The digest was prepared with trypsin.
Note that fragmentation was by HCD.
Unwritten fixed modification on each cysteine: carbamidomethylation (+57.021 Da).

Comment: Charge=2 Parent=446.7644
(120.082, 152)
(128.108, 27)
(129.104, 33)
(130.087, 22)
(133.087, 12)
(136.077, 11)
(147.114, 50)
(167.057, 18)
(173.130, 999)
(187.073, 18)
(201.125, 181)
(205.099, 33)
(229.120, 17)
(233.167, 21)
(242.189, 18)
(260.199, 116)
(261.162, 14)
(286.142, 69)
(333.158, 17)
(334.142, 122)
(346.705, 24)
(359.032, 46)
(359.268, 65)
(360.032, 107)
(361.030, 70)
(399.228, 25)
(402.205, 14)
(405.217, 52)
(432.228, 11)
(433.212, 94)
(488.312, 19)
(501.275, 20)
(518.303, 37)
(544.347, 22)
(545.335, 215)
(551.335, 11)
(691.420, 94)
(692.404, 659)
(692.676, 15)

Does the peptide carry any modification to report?
Yes. Present: deamidation on Q5.

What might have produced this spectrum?
- SLFGQ(deam)VLK	99%

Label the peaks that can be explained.
120.082 immonium F
129.104 y1-18
130.087 y1-17
147.114 y1
173.130 a2
187.073 int GQ(deam)
201.125 b2
205.099 int FG
229.120 int Q(deam)V
233.167 int LF-28
242.189 y2-18
260.199 y2
261.162 int LF
286.142 int GQ(deam)V
334.142 int FGQ(deam)
346.705 y6^2
359.268 y3
399.228 int GQ(deam)VL
405.217 b4
433.212 int FGQ(deam)V
488.312 y4
545.335 y5
692.404 y6